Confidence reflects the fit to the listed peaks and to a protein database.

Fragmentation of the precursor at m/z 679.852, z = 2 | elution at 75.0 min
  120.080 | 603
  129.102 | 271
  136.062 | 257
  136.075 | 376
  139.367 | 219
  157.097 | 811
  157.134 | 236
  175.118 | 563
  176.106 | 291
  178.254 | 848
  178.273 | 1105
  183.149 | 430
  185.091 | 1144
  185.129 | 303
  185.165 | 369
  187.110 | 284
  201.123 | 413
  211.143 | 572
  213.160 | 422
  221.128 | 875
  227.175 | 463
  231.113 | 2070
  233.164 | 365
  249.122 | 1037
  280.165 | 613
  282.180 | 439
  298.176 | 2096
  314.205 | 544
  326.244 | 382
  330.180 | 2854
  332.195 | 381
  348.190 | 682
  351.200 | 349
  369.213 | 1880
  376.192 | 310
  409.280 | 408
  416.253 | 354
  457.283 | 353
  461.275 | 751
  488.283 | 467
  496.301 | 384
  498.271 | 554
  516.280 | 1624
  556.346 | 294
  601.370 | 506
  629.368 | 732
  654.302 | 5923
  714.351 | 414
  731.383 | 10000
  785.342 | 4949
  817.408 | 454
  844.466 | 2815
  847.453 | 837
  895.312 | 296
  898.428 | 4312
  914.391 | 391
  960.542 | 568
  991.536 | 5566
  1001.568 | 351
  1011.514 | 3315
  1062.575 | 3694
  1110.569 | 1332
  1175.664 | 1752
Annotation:
120.08: Imm-F
175.12: y1
221.13: a2
231.11: b2-H2O
249.12: b2
314.21: TVL internal
326.24: VLL internal
330.18: b3-H2O
348.19: b3
457.28: VLLM internal
461.28: b4
556.35: b5-H2O
654.30: y6
785.34: y7
898.43: y8
1011.51: y9
1110.57: y10
Likeliest peptide: FTVLLMPN[Ammonia-loss]GPMR
Confidence: leaning, 70%
Competing matches: nothing close
Precursor neutral mass: 1357.689 Da

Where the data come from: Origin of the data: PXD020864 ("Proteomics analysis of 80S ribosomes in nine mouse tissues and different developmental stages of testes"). Organism: Mus musculus. The proteins were cleaved with trypsin. The peptide ions were fragmented by HCD; the mass spectrometer was Orbitrap Fusion Lumos.